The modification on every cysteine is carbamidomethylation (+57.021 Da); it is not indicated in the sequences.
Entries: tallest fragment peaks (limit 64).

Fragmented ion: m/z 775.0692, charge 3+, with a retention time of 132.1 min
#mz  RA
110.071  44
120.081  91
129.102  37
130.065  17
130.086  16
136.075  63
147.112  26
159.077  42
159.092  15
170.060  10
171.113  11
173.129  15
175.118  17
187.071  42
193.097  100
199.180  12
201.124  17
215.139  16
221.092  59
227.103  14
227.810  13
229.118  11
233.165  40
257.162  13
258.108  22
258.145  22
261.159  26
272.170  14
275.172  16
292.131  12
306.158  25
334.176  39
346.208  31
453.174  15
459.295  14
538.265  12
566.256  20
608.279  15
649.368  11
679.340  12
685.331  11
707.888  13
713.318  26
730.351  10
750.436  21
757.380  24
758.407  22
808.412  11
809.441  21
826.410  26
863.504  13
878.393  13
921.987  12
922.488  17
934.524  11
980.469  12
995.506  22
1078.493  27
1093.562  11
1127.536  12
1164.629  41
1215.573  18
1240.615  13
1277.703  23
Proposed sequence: GYIFIDEAHITEALTW(kyn)LAQK (prob. 0.90)
Monoisotopic mass: 2322.1896 Da | Precursor error: -1.6 ppm | Intensity explained: 60% | Bond coverage: 13 of 19 | Source protein: Alpha-2-macroglobulin (A2M, Q7SIH1) | Position in protein: 1091-1110 | Taxon: Bos taurus | Order not fixed by the main ion series: G1-Y2, I5-A8, T11-E12, L14-T15
Annotated peaks: immonium H (110.071) | immonium F (120.081) | y(1)-H2O+ (129.102) | y(1)-NH3+ (130.086) | immonium Y (136.075) | y(1)+ (147.112) | immonium W (159.092) | a(2)+ (193.097) | int(ID-CO) (201.124) | int(IT) (215.139) | b(2)+ (221.092) | int(ID) (229.118) | int(IF-CO) (233.165) | y(2)-H2O+ (257.162) | y(2)-NH3+ (258.145) | int(IF) (261.159) | y(2)+ (275.172) | int(TW(kyn)) (292.131) | b(3)+ (334.176) | y(3)+ (346.208) | int(DEAH) (453.174) | y(4)+ (459.295) | y(5)+ (649.368) | y(12)++ (707.888) | y(7)+ (863.504) | y(16)++ (921.987) | y(16)++ isotope (922.488) | y(8)+ (934.524) | y(17)++ (995.506) | y(10)+ (1164.629) | y(11)+ (1277.703)

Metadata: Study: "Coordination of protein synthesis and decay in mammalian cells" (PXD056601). Biological source: Mus musculus. Proteolytic enzyme: trypsin. Precursors were fragmented using HCD; instrument: Orbitrap Exploris 480.